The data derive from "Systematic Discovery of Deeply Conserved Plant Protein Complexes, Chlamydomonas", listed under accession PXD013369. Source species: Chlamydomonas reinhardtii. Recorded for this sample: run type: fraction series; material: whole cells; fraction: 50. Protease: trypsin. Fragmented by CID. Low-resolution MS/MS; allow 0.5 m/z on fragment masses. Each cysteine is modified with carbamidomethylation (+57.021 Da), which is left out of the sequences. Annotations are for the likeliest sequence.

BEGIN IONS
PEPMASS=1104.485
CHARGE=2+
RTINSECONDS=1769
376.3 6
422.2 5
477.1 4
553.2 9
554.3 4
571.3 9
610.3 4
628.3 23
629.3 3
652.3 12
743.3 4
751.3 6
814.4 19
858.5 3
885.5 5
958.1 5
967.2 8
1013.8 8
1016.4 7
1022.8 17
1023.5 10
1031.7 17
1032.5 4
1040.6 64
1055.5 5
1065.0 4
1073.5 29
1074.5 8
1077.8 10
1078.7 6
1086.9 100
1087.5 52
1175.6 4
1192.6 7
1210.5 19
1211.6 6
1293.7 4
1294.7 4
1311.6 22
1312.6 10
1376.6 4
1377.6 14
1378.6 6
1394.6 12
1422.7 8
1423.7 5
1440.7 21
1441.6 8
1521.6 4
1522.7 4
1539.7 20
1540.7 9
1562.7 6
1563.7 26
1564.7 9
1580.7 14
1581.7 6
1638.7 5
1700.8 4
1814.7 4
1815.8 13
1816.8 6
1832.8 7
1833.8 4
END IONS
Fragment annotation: 376.3 y3, 628.3 y5, 743.3 y6, 814.4 y7, 1016.4 y9, 1073.5 y10, 1210.5 y11, 1311.6 y12, 1440.7 y13, 1539.7 y14, 1638.7 y15, 885.5 y16++, 967.2 y17++, 1040.6 y18++, 1394.6 b12, 1580.7 b14, 1832.8 b16, 610.3 y5-H2O, 1055.5 y10-H2O, 1293.7 y12-H2O, 1422.7 y13-H2O, 1521.6 y14-H2O, 1522.7 y14-NH3, 958.1 y17-H2O++, 422.2 b3-NH3, 553.2 b4-NH3, 652.3 b5-NH3, 751.3 b6-NH3, 1175.6 b10-NH3, 1376.6 b12-H2O, 1377.6 b12-NH3, 1562.7 b14-H2O, 1563.7 b14-NH3, 1700.8 b15-NH3, 1814.7 b16-H2O, 1815.8 b16-NH3, 1031.7 b18++ or y18-H2O++, 554.3 b4-NH3 M+1, 629.3 y5 M+1, 1074.5 y10 M+1, 1211.6 y11 M+1, 1312.6 y12 M+1, 1378.6 b12-NH3 M+1, 1423.7 y13-H2O M+1, 1441.6 y13 M+1, 1540.7 y14 M+1, 1564.7 b14-NH3 M+1, 1581.7 b14 M+1, 1816.8 b16-NH3 M+1, 1833.8 b16 M+1
Top candidate: QFYMVVETHGSDADHDTQK
Confidence in the match: confident, 99%
Elemental formula: C94H138N26O34S
Monoisotopic mass: 2206.9589 Da
Matched intensity: 69%
Source protein: FAD-binding PCMH-type domain-containing protein (CHLRE_08g370550v5, A0A2K3DH85)
Observed mass: 2206.955 Da
Residues the ladder does not order: S11-D12, H15-D16, T17-K19